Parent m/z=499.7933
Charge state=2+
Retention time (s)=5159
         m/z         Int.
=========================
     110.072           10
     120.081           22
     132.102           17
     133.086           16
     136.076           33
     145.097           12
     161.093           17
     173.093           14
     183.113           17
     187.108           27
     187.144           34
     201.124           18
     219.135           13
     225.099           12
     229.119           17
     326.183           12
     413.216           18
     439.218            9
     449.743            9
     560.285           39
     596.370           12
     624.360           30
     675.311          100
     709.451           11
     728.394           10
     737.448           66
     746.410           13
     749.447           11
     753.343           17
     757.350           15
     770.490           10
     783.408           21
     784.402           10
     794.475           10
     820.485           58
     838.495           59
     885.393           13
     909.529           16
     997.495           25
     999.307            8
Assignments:
| m/z | ion |
|---|---|
| 161.093 | y2 |
| 596.370 | a5 |
| 624.360 | b5 |
| 709.451 | a6 |
| 737.448 | b6 |
| 820.485 | b7-H2O |
| 838.495 | b7 |
| 909.529 | b8 |
Suggested sequence: APRWLLTAA
Confidence: 99%
Monoisotopic mass: 997.5709 Da
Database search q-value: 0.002
Protein match: Kallikrein-11 (KLK11, Q9UBX7)
Neutral mass: 997.572 Da
Order not fixed by the main ion series: A1-L5

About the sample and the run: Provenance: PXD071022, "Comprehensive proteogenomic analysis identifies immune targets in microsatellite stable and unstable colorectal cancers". Organism(s): Homo sapiens. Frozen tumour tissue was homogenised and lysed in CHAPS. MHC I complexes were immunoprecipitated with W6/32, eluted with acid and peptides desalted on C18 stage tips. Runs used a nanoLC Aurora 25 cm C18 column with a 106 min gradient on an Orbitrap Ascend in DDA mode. Recorded for this sample: material: primary tumor tissue (colon); clinical group: colorectal adenocarcinoma; extract: HLA class I peptides (W6/32 immunoprecipitation). Was there a digestion step? No, the peptides were measured without protease treatment. Source instrument: Orbitrap Ascend.